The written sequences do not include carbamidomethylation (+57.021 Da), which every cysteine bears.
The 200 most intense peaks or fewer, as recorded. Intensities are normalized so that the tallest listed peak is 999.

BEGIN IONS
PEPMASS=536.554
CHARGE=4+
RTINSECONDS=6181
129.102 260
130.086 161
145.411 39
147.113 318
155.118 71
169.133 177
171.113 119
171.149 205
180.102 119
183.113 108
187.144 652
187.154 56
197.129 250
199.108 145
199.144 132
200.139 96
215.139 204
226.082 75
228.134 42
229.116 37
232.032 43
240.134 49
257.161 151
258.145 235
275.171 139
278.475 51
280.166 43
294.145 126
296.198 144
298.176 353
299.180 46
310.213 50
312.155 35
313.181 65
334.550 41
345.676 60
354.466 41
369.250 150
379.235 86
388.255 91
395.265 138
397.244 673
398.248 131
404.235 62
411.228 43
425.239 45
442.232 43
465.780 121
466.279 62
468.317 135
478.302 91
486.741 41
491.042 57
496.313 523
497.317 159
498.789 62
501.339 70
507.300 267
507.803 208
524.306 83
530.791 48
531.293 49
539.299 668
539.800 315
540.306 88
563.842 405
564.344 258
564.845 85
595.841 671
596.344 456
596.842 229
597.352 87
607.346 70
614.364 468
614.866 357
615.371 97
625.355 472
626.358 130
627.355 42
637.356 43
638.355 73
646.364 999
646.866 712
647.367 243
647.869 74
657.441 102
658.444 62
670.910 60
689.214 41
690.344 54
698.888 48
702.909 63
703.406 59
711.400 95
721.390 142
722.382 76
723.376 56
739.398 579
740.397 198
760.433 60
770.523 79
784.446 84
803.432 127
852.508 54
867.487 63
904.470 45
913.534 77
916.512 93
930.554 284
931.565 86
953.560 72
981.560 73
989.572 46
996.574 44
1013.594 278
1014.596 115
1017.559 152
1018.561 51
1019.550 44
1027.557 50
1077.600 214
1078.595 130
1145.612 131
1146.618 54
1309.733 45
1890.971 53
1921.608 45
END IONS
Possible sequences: {"TPVVVENITLM(+15.99)CLRILQK": 0.99}
Mods: oxidation on M11 | Formula: C94H167N25O27S2 | Monoisotopic mass: 2142.1905 Da | Intensity explained: 82% | Neutral mass: 2142.187 Da
Explained peaks: 129.102 (y1-H2O+); 130.086 (y1-NH3+); 147.113 (y1+); 169.133 (PV-CO internal); 171.113 (a2+); 171.149 (VV-CO internal); 187.144 (IT-CO internal); 197.129 (PV internal); 199.108 (b2+); 199.144 (VV internal); 200.139 (NI-CO internal); 215.139 (IT internal); 228.134 (NI internal); 229.116 (VE internal); 257.161 (y2-H2O+); 258.145 (y2-NH3+); 275.171 (y2+); 280.166 (b3-H2O+); 296.198 (PVV internal); 298.176 (b3+); 299.180 (b3+ isotope); 369.250 (a4+); 379.235 (b4-H2O+); 388.255 (y3+); 395.265 (PVVV internal); 397.244 (b4+); 398.248 (b4+ isotope); 442.232 (VVEN internal); 465.780 (y7++); 466.279 (y7++ isotope); 468.317 (a5+); 478.302 (b5-H2O+); 496.313 (b5+); 497.317 (b5+ isotope); 501.339 (y4+); 507.300 (y8-CH4SO++); 507.803 (y8-CH4SO++ isotope); 524.306 (PVVVE internal); 539.299 (y8++); 539.800 (y8++ isotope); 540.306 (y8++ 2nd isotope); 563.842 (y9-CH4SO++); 564.344 (y9-CH4SO++ isotope); 564.845 (y9-CH4SO++ 2nd isotope); 595.841 (y9++); 596.344 (y9++ isotope); 596.842 (y9++ 2nd isotope); 607.346 (b6-H2O+); 614.364 (y10-CH4SO++); 614.866 (y10-CH4SO++ isotope); 615.371 (y10-CH4SO++ 2nd isotope); 625.355 (b6+); 626.358 (b6+ isotope); 627.355 (b6+ 2nd isotope); 637.356 (y10-H2O++); 638.355 (PVVVEN internal); 646.364 (y10++); 646.866 (y10++ isotope); 647.367 (y10++ 2nd isotope); 647.869 (y10++ 3rd isotope); 657.441 (y5+); 658.444 (y5+ isotope); 670.910 (y11-CH4SO++); 702.909 (y11++); 703.406 (y11++ isotope); 711.400 (a7+); 721.390 (b7-H2O+); 739.398 (b7+); 740.397 (b7+ isotope); 770.523 (y6+); 913.534 (y7-NH3+); 930.554 (y7+); 931.565 (y7+ isotope); 1013.594 (y8-CH4SO+); 1014.596 (y8-CH4SO+ isotope)

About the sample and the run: Protein cleavage by trypsin. Data were collected with HCD fragmentation on Orbitrap Exploris 480.